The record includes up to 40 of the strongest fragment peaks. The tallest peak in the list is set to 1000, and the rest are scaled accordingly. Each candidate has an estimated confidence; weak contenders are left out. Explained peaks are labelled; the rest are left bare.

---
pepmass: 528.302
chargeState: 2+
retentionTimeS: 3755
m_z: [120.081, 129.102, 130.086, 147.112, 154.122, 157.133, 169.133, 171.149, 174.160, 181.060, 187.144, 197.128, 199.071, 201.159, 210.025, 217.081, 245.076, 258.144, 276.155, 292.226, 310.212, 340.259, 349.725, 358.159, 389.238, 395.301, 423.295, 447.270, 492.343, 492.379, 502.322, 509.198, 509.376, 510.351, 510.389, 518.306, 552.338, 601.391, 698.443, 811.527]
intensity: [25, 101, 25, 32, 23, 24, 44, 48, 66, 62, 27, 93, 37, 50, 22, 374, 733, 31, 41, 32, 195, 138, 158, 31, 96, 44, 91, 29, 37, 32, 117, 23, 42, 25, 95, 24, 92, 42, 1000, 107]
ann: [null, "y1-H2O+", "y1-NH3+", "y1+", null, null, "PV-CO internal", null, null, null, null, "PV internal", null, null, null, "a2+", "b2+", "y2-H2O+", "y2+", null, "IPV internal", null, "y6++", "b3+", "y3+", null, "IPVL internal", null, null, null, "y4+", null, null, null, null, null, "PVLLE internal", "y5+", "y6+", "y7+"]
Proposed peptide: DEIPVLLEK
Probability: 0.99
Formula: C48H82N10O16; Matched intensity: 79%; Cleavages seen: 7 of 8; Residues the ladder does not order: D1-E2

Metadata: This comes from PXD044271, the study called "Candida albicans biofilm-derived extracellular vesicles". Sample origin: Candida albicans. Digestion protease: trypsin. Instrument | Q Exactive HF.